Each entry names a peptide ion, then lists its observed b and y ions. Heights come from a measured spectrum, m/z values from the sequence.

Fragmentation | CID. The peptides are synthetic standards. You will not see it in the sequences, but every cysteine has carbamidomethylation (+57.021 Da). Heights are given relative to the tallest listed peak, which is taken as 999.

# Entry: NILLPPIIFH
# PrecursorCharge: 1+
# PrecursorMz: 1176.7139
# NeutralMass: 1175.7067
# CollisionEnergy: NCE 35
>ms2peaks
1) 416.229;10 <y3+>
2) 626.366;30 <y5+>
3) 648.408;20 <b6+>
4) 723.419;999 <y6+>
5) 761.492;50 <b7+>
6) 836.503;100 <y7+>
7) 874.576;130 <b8+>
8) 949.587;50 <y8+>
9) 1021.644;90 <b9+>
10) 1062.671;10 <y9+>
//

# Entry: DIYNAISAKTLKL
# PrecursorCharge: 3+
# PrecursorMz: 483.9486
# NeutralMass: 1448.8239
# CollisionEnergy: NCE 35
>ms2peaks
1) 229.118;255 <b2+>
2) 380.750;98 <y7++>
3) 392.182;20 <b3+>
4) 437.292;78 <y8++>
5) 472.811;118 <y9++>
6) 474.329;20 <y4+>
7) 529.832;196 <y10++>
8) 602.424;39 <y5+>
9) 611.364;999 <y11++>
10) 673.461;59 <y6+>
//

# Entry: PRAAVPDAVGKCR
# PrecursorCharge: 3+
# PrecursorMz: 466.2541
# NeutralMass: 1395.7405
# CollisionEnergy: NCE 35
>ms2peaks
1) 175.119;70 <y1+>
2) 232.126;10 <y3++>
3) 254.161;20 <b2+>
4) 260.637;150 <y4++>
5) 296.682;30 <b6++>
6) 310.171;150 <y5++>
7) 335.150;90 <y2+>
8) 345.689;460 <y6++>
9) 354.195;100 <b7++>
10) 389.714;450 <b8++>
11) 396.235;70 <b4+>
12) 403.203;220 <y7++>
13) 439.248;70 <b9++>
14) 451.729;170 <y8++>
15) 467.759;20 <b10++>
16) 495.304;330 <b5+>
17) 501.263;20 <y9++>
18) 520.266;999 <y4+>
19) 531.806;140 <b11++>
20) 536.782;30 <y10++>
21) 572.301;70 <y11++>
22) 592.357;430 <b6+>
23) 611.822;20 <b12++>
24) 619.334;170 <y5+>
25) 690.372;80 <y6+>
26) 707.383;360 <b7+>
27) 778.421;280 <b8+>
28) 805.398;40 <y7+>
29) 877.489;50 <b9+>
30) 902.451;30 <y8+>
31) 934.510;10 <b10+>
//

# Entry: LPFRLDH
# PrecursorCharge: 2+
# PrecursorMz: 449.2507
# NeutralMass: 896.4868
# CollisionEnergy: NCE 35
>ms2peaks
1) 156.077;140 <y1+>
2) 211.144;30 <b2+>
3) 271.104;20 <y2+>
4) 344.182;60 <y5++>
5) 371.716;40 <b6++>
6) 384.188;240 <y3+>
7) 392.709;999 <y6++>
8) 514.314;20 <b4+>
9) 540.289;20 <y4+>
10) 627.398;20 <b5+>
11) 687.357;120 <y5+>
12) 742.425;280 <b6+>
13) 784.410;70 <y6+>
//

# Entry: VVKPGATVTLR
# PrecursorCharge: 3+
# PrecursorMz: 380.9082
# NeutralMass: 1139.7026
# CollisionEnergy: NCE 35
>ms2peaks
1) 175.119;342 <y1+>
2) 199.144;143 <b2+>
3) 212.650;86 <b4++>
4) 244.663;970 <y4++>
5) 288.203;143 <y2+>
6) 295.187;57 <y5++>
7) 327.239;57 <b3+>
8) 359.216;114 <y7++>
9) 389.251;371 <y3+>
10) 407.743;86 <y8++>
11) 427.261;86 <b9++>
12) 471.790;999 <y9++>
13) 481.313;29 <b5+>
14) 488.319;143 <y4+>
15) 521.324;371 <y10++>
16) 552.350;29 <b6+>
17) 653.398;57 <b7+>
//

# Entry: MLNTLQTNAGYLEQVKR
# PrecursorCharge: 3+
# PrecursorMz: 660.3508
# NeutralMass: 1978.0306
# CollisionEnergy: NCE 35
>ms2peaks
1) 245.132;60 <b2+>
2) 359.175;40 <b3+>
3) 460.222;40 <b4+>
4) 496.780;10 <y8++>
5) 573.307;220 <b5+>
6) 589.320;50 <y10++>
7) 639.844;180 <y11++>
8) 701.365;10 <b6+>
9) 703.873;470 <y12++>
10) 760.415;280 <y13++>
11) 772.468;10 <y6+>
12) 802.413;30 <b7+>
13) 810.939;260 <y14++>
14) 867.960;999 <y15++>
15) 916.456;40 <b8+>
16) 924.502;110 <y16++>
//

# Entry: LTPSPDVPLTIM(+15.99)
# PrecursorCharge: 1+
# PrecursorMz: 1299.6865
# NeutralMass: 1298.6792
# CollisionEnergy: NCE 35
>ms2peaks
1) 496.277;20 <b5+>
2) 590.322;789 <y5+>
3) 689.390;70 <y6+>
4) 710.372;70 <b7+>
5) 807.425;20 <b8+>
6) 901.470;260 <y8+>
7) 920.509;160 <b9+>
8) 988.502;20 <y9+>
9) 1021.556;220 <b10+>
10) 1085.555;999 <y10+>
11) 1134.641;480 <b11+>
//

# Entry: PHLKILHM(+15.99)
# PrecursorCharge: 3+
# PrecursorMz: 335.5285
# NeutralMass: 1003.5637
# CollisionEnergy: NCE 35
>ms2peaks
1) 166.053;649 <y1+>
2) 235.119;849 <b2+>
3) 238.653;200 <b4++>
4) 265.144;549 <y4++>
5) 295.195;275 <b5++>
6) 303.112;500 <y2+>
7) 348.203;125 <b3+>
8) 351.737;50 <b6++>
9) 385.733;524 <y6++>
10) 416.196;450 <y3+>
11) 420.266;774 <b7++>
12) 454.263;999 <y7++>
13) 476.298;200 <b4+>
14) 529.280;225 <y4+>
15) 657.375;50 <y5+>
//

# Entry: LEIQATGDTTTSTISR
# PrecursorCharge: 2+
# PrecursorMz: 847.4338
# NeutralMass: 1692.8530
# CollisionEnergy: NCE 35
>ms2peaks
1) 243.134;40 <b2+>
2) 262.151;80 <y2+>
3) 356.218;70 <b3+>
4) 375.235;70 <y3+>
5) 476.283;160 <y4+>
6) 484.277;110 <b4+>
7) 555.314;190 <b5+>
8) 563.315;290 <y5+>
9) 605.799;50 <y12++>
10) 656.361;190 <b6+>
11) 664.362;270 <y6+>
12) 669.828;280 <y13++>
13) 713.383;70 <b7+>
14) 726.370;729 <y14++>
15) 765.410;240 <y7+>
16) 790.892;20 <y15++>
17) 828.410;130 <b8+>
18) 866.458;280 <y8+>
19) 929.457;100 <b9+>
20) 981.485;260 <y9+>
21) 1030.505;60 <b10+>
22) 1038.506;999 <y10+>
23) 1131.553;80 <b11+>
24) 1139.554;949 <y11+>
25) 1210.591;679 <y12+>
26) 1218.585;50 <b12+>
27) 1319.633;40 <b13+>
28) 1338.650;170 <y13+>
29) 1432.717;70 <b14+>
30) 1451.734;40 <y14+>
31) 1519.749;30 <b15+>
//

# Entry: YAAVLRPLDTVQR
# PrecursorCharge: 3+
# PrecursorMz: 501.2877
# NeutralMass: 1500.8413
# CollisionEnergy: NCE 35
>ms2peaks
1) 175.119;40 <y1+>
2) 201.627;20 <y3++>
3) 235.108;180 <b2+>
4) 303.178;20 <y2+>
5) 306.145;70 <b3+>
6) 337.703;20 <b6++>
7) 386.229;40 <b7++>
8) 402.246;20 <y3+>
9) 405.213;70 <b4+>
10) 414.732;40 <y7++>
11) 442.771;110 <b8++>
12) 492.783;180 <y8++>
13) 518.297;20 <b5+>
14) 549.325;320 <y9++>
15) 550.809;30 <b10++>
16) 598.859;180 <y10++>
17) 600.343;30 <b11++>
18) 634.378;999 <y11++>
19) 669.896;120 <y12++>
20) 674.398;30 <b6+>
21) 731.405;10 <y6+>
22) 828.457;20 <y7+>
//